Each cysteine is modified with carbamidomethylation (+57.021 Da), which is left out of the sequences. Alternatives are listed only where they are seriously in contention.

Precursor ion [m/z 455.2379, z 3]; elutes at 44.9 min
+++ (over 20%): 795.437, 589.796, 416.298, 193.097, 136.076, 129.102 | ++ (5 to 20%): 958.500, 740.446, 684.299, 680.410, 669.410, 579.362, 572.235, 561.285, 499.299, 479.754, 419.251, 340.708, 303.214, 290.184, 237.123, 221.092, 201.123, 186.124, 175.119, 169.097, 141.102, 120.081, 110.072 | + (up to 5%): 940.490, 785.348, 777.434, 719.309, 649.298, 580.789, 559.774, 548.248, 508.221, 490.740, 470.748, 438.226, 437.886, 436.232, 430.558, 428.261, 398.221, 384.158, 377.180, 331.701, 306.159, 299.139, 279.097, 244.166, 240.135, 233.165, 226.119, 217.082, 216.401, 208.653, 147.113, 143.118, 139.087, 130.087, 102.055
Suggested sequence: GKGYYDTYLKR
Estimated confidence: 99%
Alternative assignments: none in contention
Calculated monoisotopic mass: 1362.6932 Da | Error: -1.0 ppm | Intensity explained: 61% | Bond coverage: 10 of 10 | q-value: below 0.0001 | Neutral mass: 1362.692 Da
Peak identities:
136.076 → imm Y
169.097 → b2-NH3
175.119 → y1
186.124 → b2
193.097 → internal GY-CO
208.653 → y3^2
217.082 → internal DT
221.092 → internal GY
226.119 → b3-NH3
279.097 → internal YD
290.184 → y4^2
303.214 → y2
331.701 → y5-H2O^2
340.708 → y5^2
384.158 → internal GYY
398.221 → y6^2
416.298 → y3
436.232 → y10^3
470.748 → y7-H2O^2
479.754 → y7^2
561.285 → y8^2
579.362 → y4
580.789 → y9-H2O^2
589.796 → y9^2
680.410 → y5
684.299 → b6
777.434 → y6-H2O
785.348 → b7
795.437 → y6
940.490 → y7-H2O
958.500 → y7

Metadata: The sample analysed here came from Mus musculus. Proximal and distal colonic epithelium of healthy wild-type mice were compared using a combined metabolomics, lipidomics and proteomics workflow. Each colon region was sampled from four mice in three biopsies each. The proteomics data are label-free. Sample details: genotype: wild type; health: healthy. The peptides result from digestion with trypsin. Fragment spectra were generated by HCD and measured on Q Exactive HF-X.